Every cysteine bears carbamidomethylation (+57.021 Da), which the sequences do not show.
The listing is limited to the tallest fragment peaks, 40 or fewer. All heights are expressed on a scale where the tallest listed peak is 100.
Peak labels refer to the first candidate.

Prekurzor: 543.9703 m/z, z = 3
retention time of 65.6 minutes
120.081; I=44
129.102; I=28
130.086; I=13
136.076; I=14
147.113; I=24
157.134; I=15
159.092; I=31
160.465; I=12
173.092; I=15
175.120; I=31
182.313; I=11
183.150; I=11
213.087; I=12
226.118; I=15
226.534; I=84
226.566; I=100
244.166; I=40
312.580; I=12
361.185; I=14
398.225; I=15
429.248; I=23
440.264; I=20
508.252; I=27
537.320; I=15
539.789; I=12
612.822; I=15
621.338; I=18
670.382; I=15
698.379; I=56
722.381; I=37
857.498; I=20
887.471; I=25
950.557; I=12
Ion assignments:
mz,ion
175.120,y1
361.185,y3
508.252,y4
621.338,y5
722.381,y6
698.379,b6
398.225,b7++
120.081,Imm-F
Putative peptide: LREIGEPITLFGER 0.99
Modified residues: none
Formula: C73H120N20O22
Calculated mass: 1628.8886 Da
Matched intensity: 29%
Bonds covered: 7 of 13
Measured neutral mass: 1628.889 Da
Stretches of unproven order: L1-E6, G12-E13

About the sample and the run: Sample: Fomitopsis pinicola. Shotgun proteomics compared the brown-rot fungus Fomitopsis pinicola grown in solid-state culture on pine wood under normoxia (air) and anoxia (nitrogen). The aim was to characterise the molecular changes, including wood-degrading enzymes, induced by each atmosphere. The protein sample was treated with trypsin for digestion. Instrument = Orbitrap Exploris 480.